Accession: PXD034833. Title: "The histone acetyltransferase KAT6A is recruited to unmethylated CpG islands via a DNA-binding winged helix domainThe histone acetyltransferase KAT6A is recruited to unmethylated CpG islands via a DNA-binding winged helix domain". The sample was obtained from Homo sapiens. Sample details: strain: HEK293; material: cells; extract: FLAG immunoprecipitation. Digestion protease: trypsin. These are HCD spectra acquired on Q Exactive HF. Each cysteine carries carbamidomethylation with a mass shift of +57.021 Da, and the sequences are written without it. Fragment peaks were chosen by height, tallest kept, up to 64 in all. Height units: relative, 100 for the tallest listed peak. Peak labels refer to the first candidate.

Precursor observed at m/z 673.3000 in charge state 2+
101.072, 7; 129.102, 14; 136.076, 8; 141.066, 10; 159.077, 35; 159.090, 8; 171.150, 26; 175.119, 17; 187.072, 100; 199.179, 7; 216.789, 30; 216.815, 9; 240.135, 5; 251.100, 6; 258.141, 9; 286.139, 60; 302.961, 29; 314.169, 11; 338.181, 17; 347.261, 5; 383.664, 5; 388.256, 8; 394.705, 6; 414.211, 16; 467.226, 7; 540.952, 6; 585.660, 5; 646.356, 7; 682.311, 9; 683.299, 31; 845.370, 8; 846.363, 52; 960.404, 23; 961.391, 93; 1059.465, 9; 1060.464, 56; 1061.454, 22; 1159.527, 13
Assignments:
136.076,Imm-Y
159.077,a2
175.119,y1
187.072,b2
251.100,internal YS
258.141,a3
286.139,b3
314.169,internal VVD
338.181,y2
467.226,y3
683.299,y5
846.363,y6
961.391,y7
1060.464,y8
1159.527,y9
Proposed sequence: GEVVDYSEQ(+0.98)YR
Assignment confidence: 99%
Formula: C58H84N14O23 | Monoisotopic mass: 1344.5834 Da | Backbone bonds with an ion: 8 of 10 | Observed mass: 1344.585 Da